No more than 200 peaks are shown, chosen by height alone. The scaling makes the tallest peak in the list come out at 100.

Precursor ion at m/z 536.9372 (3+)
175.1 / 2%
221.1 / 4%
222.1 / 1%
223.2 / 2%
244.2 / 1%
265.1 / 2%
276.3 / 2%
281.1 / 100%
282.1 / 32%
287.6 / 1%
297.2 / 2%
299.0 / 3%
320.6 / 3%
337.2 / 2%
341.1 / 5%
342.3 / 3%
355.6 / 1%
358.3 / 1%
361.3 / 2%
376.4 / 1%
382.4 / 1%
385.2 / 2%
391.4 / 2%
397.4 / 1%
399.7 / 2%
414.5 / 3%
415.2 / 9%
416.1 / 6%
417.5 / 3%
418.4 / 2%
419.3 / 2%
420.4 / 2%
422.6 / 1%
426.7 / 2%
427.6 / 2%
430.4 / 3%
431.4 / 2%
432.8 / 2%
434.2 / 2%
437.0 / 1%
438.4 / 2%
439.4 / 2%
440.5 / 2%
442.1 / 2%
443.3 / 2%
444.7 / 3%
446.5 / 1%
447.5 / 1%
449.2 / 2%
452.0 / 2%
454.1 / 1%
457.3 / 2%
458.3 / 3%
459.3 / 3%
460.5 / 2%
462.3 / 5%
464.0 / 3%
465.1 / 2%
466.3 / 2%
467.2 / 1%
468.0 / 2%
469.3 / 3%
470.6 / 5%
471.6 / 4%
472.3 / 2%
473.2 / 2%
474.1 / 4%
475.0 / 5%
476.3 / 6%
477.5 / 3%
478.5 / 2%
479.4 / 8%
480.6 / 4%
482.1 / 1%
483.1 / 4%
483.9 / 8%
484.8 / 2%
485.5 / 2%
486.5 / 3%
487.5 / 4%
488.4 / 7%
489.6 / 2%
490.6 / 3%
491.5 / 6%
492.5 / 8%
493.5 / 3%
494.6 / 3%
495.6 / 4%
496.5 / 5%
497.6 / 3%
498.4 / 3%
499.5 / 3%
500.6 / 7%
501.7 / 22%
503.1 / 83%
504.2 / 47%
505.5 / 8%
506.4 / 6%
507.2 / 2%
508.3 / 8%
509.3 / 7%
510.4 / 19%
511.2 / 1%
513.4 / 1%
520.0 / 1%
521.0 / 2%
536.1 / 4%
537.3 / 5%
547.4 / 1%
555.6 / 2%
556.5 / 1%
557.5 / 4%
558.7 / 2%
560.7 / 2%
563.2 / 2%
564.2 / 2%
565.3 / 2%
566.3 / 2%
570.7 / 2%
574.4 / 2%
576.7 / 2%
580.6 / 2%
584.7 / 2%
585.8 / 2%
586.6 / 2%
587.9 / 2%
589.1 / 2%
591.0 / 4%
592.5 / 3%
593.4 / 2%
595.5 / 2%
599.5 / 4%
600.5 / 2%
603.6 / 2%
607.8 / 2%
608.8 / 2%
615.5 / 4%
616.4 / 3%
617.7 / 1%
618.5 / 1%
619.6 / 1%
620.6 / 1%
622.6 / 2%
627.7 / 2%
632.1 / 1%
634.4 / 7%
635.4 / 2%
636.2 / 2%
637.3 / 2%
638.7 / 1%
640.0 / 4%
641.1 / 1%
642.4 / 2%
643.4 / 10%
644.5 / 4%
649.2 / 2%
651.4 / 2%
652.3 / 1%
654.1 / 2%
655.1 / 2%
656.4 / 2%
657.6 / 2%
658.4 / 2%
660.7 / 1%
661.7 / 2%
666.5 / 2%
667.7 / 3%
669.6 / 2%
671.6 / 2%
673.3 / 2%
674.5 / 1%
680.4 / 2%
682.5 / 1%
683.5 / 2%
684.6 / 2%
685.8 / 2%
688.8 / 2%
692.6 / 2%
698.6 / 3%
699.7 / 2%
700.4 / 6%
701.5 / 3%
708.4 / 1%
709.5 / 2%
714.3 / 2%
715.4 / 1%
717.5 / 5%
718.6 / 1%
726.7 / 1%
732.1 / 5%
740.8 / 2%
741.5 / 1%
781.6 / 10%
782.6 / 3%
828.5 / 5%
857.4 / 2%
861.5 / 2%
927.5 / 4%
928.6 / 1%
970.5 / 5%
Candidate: RENNEGKFTASVEK
Assignment confidence: 0.90
Competing matches: none
Molecular formula: C67H109N21O25; Precursor mass error: -0.4 ppm; Explained intensity: 8%; Cleavages seen: 5 of 13; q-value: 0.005; From protein: Vacuolar protein sorting-associated protein 5 (VPS5, Q92331); Location: 217-230; Neutral mass: 1607.790 Da
Marked peaks: {"415.2": "b7++", "462.3": "y4", "634.4": "y6", "635.4": "y6 isotope", "643.4": "b5", "644.5": "b5 isotope", "700.4": "b6", "701.5": "b6 isotope", "781.6": "y7", "782.6": "y7 isotope", "828.5": "b7"}

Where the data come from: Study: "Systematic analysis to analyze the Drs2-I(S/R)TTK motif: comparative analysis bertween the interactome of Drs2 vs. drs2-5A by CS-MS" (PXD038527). Sample organism: Saccharomyces cerevisiae. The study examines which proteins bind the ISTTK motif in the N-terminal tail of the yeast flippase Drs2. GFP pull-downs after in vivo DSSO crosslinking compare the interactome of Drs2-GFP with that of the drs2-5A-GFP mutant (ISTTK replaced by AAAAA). Recorded for this sample: material: cells; treatment: DSSO crosslinking 2.5 mM; extract: GFP-Trap pull-down. Proteolysis was carried out with trypsin. The fragmentation method was CID, and the measurements were made on LTQ Orbitrap Velos. Fragment tolerance: 0.5 m/z.